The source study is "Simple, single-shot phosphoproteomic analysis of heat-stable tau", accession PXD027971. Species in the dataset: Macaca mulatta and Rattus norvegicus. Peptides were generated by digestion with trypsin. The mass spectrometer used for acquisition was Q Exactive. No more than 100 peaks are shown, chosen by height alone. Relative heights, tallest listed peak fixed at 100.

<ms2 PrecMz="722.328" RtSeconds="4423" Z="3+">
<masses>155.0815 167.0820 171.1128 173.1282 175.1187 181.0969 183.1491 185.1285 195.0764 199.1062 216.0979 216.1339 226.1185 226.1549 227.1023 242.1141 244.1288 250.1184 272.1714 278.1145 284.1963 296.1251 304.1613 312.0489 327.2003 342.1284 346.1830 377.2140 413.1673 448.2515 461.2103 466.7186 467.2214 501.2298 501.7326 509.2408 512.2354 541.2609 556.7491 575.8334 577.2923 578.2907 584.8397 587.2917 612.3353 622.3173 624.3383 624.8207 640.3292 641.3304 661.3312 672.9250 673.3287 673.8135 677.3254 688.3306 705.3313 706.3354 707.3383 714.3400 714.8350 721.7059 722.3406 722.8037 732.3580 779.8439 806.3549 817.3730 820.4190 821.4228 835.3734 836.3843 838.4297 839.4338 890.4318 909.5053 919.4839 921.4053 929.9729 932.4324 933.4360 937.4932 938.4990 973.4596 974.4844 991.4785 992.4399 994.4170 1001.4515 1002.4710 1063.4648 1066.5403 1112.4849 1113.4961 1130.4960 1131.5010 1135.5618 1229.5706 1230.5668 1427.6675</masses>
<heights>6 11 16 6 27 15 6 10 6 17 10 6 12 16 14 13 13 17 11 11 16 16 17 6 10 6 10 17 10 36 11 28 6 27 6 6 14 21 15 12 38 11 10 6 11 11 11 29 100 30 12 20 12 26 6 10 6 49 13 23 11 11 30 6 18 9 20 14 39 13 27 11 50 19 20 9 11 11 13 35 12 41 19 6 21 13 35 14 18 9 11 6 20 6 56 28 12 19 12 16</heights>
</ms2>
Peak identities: 171.1128 -> int. PT-CO, 175.1187 -> y1, 181.0969 -> int. PT-H2O, 199.1062 -> int. PT, 226.1549 -> b2, 227.1023 -> int. PE, 377.2140 -> y3, 413.1673 -> int. PDAE, 448.2515 -> y4, 466.7186 -> y8^2, 467.2214 -> y8^2 iso1, 501.2298 -> y9-H3PO4^2, 501.7326 -> y9-H3PO4^2 iso1, 512.2354 -> int. PDAEV, 541.2609 -> b5, 577.2923 -> y5, 578.2907 -> y5 iso1, 612.3353 -> a6, 622.3173 -> b6-H2O, 640.3292 -> b6, 641.3304 -> b6 iso1, 688.3306 -> y6-H2O, 706.3354 -> y6, 707.3383 -> y6 iso1, 714.3400 -> y13-H3PO4^2, 714.8350 -> y13-H3PO4^2 iso1, 817.3730 -> y7-H2O, 820.4190 -> b8-H2O, 821.4228 -> b8-H2O iso1, 835.3734 -> y7, 836.3843 -> y7 iso1, 838.4297 -> b8, 839.4338 -> b8 iso1, 909.5053 -> a9, 919.4839 -> b9-H2O, 932.4324 -> y8, 933.4360 -> y8 iso1, 937.4932 -> b9, 938.4990 -> b9 iso1, 1001.4515 -> y9-H3PO4, 1066.5403 -> b10, 1130.4960 -> y10-H3PO4, 1131.5010 -> y10-H3PO4 iso1, 1135.5618 -> b11-H3PO4, 1229.5706 -> y11-H3PO4, 1230.5668 -> y11-H3PO4 iso1, 1427.6675 -> y13-H3PO4
Peptide call: KPDAEVPTVES(+79.97)PEEEATTR (0.99)
Formula: C87H142N23O39P
Share of listed intensity explained: 61%
Cleavages seen: 13 of 18
From protein: AHNAK nucleoprotein 2 (AHNAK2, A0A5F7ZVU6)
Location: 5328-5346
Precursor neutral mass: 2163.962 Da